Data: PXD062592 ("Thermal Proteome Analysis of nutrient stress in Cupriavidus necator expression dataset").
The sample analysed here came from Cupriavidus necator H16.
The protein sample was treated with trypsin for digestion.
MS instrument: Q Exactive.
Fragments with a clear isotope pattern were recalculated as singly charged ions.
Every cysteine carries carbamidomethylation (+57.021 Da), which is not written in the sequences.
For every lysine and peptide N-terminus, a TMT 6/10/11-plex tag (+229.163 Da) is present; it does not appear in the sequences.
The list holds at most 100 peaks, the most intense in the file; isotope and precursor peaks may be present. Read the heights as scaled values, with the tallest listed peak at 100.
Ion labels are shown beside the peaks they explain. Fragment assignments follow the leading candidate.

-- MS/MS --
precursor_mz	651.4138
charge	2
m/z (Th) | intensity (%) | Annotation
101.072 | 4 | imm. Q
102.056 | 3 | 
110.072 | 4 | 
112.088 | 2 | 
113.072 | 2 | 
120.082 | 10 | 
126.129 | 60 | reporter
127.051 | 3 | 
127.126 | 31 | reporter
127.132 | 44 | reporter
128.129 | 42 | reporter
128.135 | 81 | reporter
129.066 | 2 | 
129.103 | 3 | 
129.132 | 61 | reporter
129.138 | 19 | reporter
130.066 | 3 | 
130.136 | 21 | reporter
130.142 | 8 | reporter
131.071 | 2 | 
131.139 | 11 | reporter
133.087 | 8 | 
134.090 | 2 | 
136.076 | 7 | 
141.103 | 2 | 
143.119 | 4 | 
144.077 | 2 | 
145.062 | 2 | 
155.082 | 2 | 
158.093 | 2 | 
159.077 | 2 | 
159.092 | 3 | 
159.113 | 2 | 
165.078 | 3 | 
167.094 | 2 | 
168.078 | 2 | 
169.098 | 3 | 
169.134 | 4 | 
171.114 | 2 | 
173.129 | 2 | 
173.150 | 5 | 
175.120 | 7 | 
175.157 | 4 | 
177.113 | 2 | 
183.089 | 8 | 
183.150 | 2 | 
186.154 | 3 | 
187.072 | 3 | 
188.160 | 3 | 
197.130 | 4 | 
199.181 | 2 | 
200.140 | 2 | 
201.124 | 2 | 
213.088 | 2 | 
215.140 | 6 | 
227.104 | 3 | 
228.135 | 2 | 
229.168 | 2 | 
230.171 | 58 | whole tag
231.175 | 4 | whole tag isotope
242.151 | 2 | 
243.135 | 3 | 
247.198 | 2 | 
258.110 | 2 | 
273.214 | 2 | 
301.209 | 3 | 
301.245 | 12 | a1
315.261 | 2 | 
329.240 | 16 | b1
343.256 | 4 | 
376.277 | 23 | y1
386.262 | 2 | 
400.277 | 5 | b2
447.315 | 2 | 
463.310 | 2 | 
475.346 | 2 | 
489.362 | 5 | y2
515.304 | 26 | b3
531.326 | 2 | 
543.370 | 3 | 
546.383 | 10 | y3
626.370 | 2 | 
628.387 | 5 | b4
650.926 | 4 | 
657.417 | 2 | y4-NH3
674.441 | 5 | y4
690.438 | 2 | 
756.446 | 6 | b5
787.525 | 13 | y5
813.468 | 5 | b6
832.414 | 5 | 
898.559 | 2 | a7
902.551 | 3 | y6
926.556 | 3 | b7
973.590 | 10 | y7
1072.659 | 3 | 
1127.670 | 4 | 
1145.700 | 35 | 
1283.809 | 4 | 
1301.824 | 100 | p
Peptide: VADLQGLK (confidence 99%)
Molecular formula: C53[13C]8H106N12[15N]2O16; Precursor mass error: +0.8 ppm; Intensity explained: 74%; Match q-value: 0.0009; From protein: ABC transporter substrate-binding protein (H16_A3688, Q0K5H6); Species: Cupriavidus necator; Precursor neutral mass: 1300.813 Da; Order not shown by the fragments: none